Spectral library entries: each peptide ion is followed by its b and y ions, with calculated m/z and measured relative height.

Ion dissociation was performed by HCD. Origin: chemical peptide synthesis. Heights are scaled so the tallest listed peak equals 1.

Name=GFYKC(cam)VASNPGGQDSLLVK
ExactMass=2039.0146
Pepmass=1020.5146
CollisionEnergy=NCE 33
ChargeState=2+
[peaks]
m/z 147.113, Int. 0.12 = y1
m/z 246.181, Int. 0.13 = y2
m/z 359.265, Int. 0.10 = y3
m/z 368.160, Int. 0.07 = b3
m/z 559.381, Int. 0.13 = y5
m/z 656.286, Int. 0.24 = b5
m/z 755.354, Int. 0.22 = b6
m/z 826.392, Int. 0.30 = b7
m/z 836.938, Int. 0.11 = y16++
m/z 916.510, Int. 0.13 = y9
m/z 1013.563, Int. 1.00 = y10
m/z 1027.467, Int. 0.23 = b9
m/z 1127.605, Int. 0.13 = y11
m/z 1214.638, Int. 0.27 = y12
m/z 1285.675, Int. 0.44 = y13
m/z 1384.743, Int. 0.19 = y14
m/z 1544.774, Int. 0.10 = y15
$$$$

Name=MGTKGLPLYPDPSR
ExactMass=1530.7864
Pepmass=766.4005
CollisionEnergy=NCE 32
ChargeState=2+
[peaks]
m/z 175.119, Int. 0.13 = y1
m/z 290.117, Int. 0.04 = b3
m/z 359.204, Int. 0.79 = y3
m/z 475.233, Int. 0.09 = b5
m/z 571.283, Int. 0.12 = y5
m/z 588.317, Int. 0.22 = b6
m/z 944.484, Int. 1.00 = y8
m/z 961.518, Int. 0.06 = b9
m/z 1057.568, Int. 0.13 = y9
m/z 1058.570, Int. 0.05 = b10
m/z 1114.589, Int. 0.31 = y10
m/z 1173.597, Int. 0.10 = b11
m/z 1242.684, Int. 0.05 = y11
$$$$

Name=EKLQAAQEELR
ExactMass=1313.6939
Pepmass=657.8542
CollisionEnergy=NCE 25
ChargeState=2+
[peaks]
m/z 175.119, Int. 0.11 = y1
m/z 258.145, Int. 0.22 = b2
m/z 288.203, Int. 0.27 = y2
m/z 371.229, Int. 0.52 = b3
m/z 417.246, Int. 0.09 = y3
m/z 472.743, Int. 0.02 = y8++
m/z 499.287, Int. 0.16 = b4
m/z 529.285, Int. 0.09 = y9++
m/z 546.288, Int. 0.13 = y4
m/z 570.325, Int. 0.11 = b5
m/z 593.333, Int. 0.29 = y10++
m/z 641.362, Int. 0.05 = b6
m/z 674.347, Int. 0.28 = y5
m/z 745.384, Int. 0.65 = y6
m/z 769.420, Int. 0.03 = b7
m/z 816.421, Int. 0.97 = y7
m/z 898.463, Int. 0.05 = b8
m/z 944.480, Int. 0.88 = y8
m/z 1027.505, Int. 0.14 = b9
m/z 1057.564, Int. 1.00 = y9
m/z 1140.589, Int. 0.04 = b10
$$$$

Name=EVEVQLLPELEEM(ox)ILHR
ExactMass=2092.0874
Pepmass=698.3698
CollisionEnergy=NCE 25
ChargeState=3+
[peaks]
m/z 175.119, Int. 0.05 = y1
m/z 229.118, Int. 0.27 = b2
m/z 312.178, Int. 0.06 = y2
m/z 358.161, Int. 0.22 = b3
m/z 407.716, Int. 0.01 = y6++
m/z 425.262, Int. 0.03 = y3
m/z 457.229, Int. 0.06 = b4
m/z 472.237, Int. 0.01 = y7++
m/z 528.779, Int. 0.01 = y8++
m/z 538.346, Int. 0.01 = y4
m/z 585.288, Int. 0.03 = b5
m/z 593.300, Int. 0.01 = y9++
m/z 641.827, Int. 1.00 = y10++
m/z 685.381, Int. 0.01 = y5
m/z 698.369, Int. 0.75 = y11++
m/z 698.372, Int. 0.75 = b6
m/z 754.911, Int. 0.66 = y12++
m/z 814.424, Int. 0.03 = y6
m/z 818.940, Int. 0.72 = y13++
m/z 868.474, Int. 0.27 = y14++
m/z 932.995, Int. 0.28 = y15++
m/z 943.467, Int. 0.03 = y7
m/z 982.530, Int. 0.01 = y16++
m/z 1056.551, Int. 0.02 = y8
m/z 1185.593, Int. 0.01 = y9
m/z 1282.646, Int. 0.23 = y10
m/z 1395.730, Int. 0.02 = y11
m/z 1508.814, Int. 0.01 = y12
$$$$

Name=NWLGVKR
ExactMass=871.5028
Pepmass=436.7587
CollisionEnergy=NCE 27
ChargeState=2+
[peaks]
m/z 175.119, Int. 0.11 = y1
m/z 286.698, Int. 0.06 = y5++
m/z 301.130, Int. 0.31 = b2
m/z 303.214, Int. 0.04 = y2
m/z 379.737, Int. 0.19 = y6++
m/z 414.214, Int. 0.15 = b3
m/z 459.304, Int. 0.64 = y4
m/z 572.388, Int. 1.00 = y5
m/z 758.467, Int. 0.04 = y6
$$$$

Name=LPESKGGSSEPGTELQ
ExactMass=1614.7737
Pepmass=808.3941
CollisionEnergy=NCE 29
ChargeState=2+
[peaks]
m/z 147.076, Int. 0.60 = y1
m/z 211.144, Int. 0.09 = b2
m/z 260.160, Int. 0.54 = y2
m/z 340.187, Int. 0.09 = b3
m/z 389.203, Int. 0.04 = y3
m/z 427.219, Int. 0.04 = b4
m/z 486.735, Int. 0.01 = b10++
m/z 490.251, Int. 0.03 = y4
m/z 535.262, Int. 0.02 = b11++
m/z 547.272, Int. 0.02 = y5
m/z 555.314, Int. 0.11 = b5
m/z 563.772, Int. 0.02 = b12++
m/z 612.335, Int. 0.04 = b6
m/z 614.296, Int. 0.11 = b13++
m/z 638.804, Int. 0.01 = y13++
m/z 644.325, Int. 1.00 = y6
m/z 669.357, Int. 0.04 = b7
m/z 678.818, Int. 0.48 = b14++
m/z 735.360, Int. 0.17 = b15++
m/z 751.852, Int. 0.14 = y15++
m/z 756.389, Int. 0.05 = b8
m/z 773.368, Int. 0.03 = y7
m/z 843.421, Int. 0.06 = b9
m/z 860.400, Int. 0.03 = y8
m/z 947.432, Int. 0.01 = y9
m/z 972.463, Int. 0.68 = b10
m/z 1061.475, Int. 0.01 = y11
m/z 1069.516, Int. 0.02 = b11
m/z 1126.537, Int. 0.05 = b12
m/z 1189.570, Int. 0.01 = y12
m/z 1227.585, Int. 0.09 = b13
m/z 1276.602, Int. 0.04 = y13
m/z 1356.628, Int. 0.25 = b14
m/z 1405.644, Int. 0.03 = y14
m/z 1469.712, Int. 0.12 = b15
m/z 1502.697, Int. 0.01 = y15
$$$$

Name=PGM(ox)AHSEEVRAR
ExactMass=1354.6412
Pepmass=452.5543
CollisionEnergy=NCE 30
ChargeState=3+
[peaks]
m/z 155.081, Int. 0.27 = b2
m/z 175.119, Int. 0.18 = y1
m/z 251.166, Int. 0.65 = y4++
m/z 302.117, Int. 0.16 = b3
m/z 315.688, Int. 0.18 = y5++
m/z 380.209, Int. 0.12 = y6++
m/z 423.725, Int. 0.34 = y7++
m/z 492.254, Int. 0.61 = y8++
m/z 527.773, Int. 0.97 = y9++
m/z 601.291, Int. 0.30 = y10++
m/z 629.802, Int. 1.00 = y11++
m/z 846.443, Int. 0.05 = y7
$$$$